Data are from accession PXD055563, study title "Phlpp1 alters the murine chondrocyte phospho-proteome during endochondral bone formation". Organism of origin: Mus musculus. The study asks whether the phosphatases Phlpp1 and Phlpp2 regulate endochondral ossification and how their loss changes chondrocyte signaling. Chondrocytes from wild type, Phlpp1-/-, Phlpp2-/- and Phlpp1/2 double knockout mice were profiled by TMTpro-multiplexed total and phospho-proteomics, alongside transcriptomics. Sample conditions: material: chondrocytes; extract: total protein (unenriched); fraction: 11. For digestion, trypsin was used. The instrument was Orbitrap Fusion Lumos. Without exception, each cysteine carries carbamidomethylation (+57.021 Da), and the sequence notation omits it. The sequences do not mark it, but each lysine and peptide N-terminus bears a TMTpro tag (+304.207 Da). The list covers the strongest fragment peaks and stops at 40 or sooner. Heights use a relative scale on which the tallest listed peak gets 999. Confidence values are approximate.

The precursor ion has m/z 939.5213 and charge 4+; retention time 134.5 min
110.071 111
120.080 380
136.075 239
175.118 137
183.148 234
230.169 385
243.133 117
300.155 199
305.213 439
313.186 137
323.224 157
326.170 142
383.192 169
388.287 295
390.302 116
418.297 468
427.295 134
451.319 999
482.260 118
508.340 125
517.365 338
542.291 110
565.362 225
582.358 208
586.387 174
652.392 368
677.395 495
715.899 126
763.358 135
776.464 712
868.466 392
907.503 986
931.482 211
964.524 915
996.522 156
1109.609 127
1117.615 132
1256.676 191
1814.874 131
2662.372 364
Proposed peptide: IVCVMGPIDDSVASLVIAQLLFLQSESNK
ID confidence: 0.90
PTMs: only the fixed ones | Theoretical neutral mass: 3754.0546 Da | Precursor error: +0.4 ppm | Protein: ATP-dependent Clp protease proteolytic subunit, mitochondrial (Clpp, O88696) | Location: 80-108 | Order taken from the database: P7-L21, S25-E26
Interpreted peaks:
y1	451.319
b5	907.503
b6	964.524
b4	776.464
b3	677.395
b1	418.297
intact tag	305.213
y5	868.466
Imm-F	120.080
y3	652.392
b2	517.365
y2	565.362
y8	1256.676
int GPID	383.192
y6	996.522
int PID	326.170
int IAQ	313.186
y7	1109.609
a1	390.302